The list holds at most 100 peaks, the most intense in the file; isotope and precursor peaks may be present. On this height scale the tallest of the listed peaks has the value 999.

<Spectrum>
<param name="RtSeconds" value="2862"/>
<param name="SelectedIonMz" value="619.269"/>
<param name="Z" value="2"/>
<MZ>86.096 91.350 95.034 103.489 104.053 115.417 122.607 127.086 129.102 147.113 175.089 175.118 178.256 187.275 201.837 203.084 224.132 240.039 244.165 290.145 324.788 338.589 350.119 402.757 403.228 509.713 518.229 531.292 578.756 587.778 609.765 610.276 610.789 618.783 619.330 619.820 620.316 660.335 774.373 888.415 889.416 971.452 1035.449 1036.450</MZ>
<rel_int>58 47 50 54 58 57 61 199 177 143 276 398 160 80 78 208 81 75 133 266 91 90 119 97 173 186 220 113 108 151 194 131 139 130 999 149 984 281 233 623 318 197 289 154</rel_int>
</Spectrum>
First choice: AMM[Oxidation]NNEQIDR (firm)
Molecular formula: C47H80N16O19S2; Calculated mass: 1236.5227 Da; Explained intensity: 47%
Annotated peaks: immonium L/I at 86.096; immonium M at 104.053; a2 at 175.089; y1 at 175.118; b2 at 203.084; y2 at 290.145; b3 at 350.119; y3 at 403.228; y8-NH3++ at 509.713; y8++ at 518.229; y4 at 531.292; y5 at 660.335; y6 at 774.373; y7 at 888.415; y7 M+1 at 889.416; y8-CH4SO at 971.452; y8 at 1035.449; y8 M+1 at 1036.450

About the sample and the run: Sample conditions: organism: Saccharomyces cerevisiae. The digestion used trypsin. Fragmentation used: HCD.